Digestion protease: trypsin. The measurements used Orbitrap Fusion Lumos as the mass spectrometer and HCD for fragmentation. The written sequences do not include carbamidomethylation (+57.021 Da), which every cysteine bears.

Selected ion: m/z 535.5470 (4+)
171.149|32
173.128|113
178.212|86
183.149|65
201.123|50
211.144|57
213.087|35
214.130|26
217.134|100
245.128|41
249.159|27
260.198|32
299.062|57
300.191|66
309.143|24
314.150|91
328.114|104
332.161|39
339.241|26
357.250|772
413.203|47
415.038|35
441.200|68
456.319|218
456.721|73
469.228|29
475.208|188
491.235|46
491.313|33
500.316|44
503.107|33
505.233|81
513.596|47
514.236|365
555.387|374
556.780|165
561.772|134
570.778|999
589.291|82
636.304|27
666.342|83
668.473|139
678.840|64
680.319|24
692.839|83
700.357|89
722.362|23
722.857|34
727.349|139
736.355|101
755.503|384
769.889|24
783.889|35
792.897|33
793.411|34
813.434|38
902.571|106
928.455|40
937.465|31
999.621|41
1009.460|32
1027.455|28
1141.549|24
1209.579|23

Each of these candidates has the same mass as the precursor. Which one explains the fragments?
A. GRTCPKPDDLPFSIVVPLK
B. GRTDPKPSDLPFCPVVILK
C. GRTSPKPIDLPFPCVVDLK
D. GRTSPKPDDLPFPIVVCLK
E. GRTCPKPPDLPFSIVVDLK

Answer: A

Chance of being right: 99%
Fragment annotation:
ion	m/z
internal-SI-CO	173.128
internal-LP-CO	183.149
internal-SI	201.123
internal-LP	211.144
internal-PD	213.087
b2	214.130
internal-PF-CO	217.134
internal-PF	245.128
y2	260.198
internal-SIV	300.191
internal-PFS-H2O	314.150
internal-PDD	328.114
internal-PFS	332.161
y3-H2O	339.241
y3	357.250
b11 3+	413.203
internal-PDDL	441.200
y4	456.319
b8 2+	456.721
b4	475.208
b13 3+	491.235
y9-H2O 2+	491.313
y9 2+	500.316
b9-H2O 2+	505.233
b9 2+	514.236
y5	555.387
b10-H2O 2+	561.772
b10 2+	570.778
internal-PKPDDL	666.342
y6	668.473
b12 2+	692.839
b6	700.357
b13-H2O 2+	727.349
b13 2+	736.355
y7	755.503
b14-H2O 2+	783.889
b14 2+	792.897
y8	902.571
y9	999.621
b9-H2O	1009.460
b9	1027.455